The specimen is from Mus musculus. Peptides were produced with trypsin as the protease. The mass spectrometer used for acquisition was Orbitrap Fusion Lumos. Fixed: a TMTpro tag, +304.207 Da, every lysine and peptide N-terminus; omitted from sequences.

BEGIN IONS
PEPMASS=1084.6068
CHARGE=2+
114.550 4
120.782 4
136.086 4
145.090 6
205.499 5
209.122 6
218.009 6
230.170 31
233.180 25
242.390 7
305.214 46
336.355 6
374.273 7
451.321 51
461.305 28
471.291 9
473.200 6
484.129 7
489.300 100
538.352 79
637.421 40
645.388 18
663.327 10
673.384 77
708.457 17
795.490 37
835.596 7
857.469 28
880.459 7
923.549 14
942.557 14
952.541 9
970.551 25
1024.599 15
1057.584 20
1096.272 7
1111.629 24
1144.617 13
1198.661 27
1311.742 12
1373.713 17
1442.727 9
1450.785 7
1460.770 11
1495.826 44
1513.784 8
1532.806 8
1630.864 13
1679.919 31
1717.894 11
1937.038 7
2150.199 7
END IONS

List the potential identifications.
PSPSPSLSSTQSAVSK
Estimated confidence: secure, 99%
Other contenders: none

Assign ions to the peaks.
whole tag	305.214
a1	374.273
y1	451.321
a2	461.305
b2-18	471.291
b2	489.300
y2	538.352
y3	637.421
a4	645.388
b4	673.384
y4	708.457
y5	795.490
b6	857.469
y6	923.549
a7	942.557
b7-18	952.541
b7	970.551
y7	1024.599
b8	1057.584
y8	1111.629
b9	1144.617
y9	1198.661
y10	1311.742
b11	1373.713
y12	1495.826
b13-18	1513.784
b14	1630.864
y14	1679.919
b15	1717.894

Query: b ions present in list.
b2, b4, b6, b7, b8, b9, b11, b14 and b15.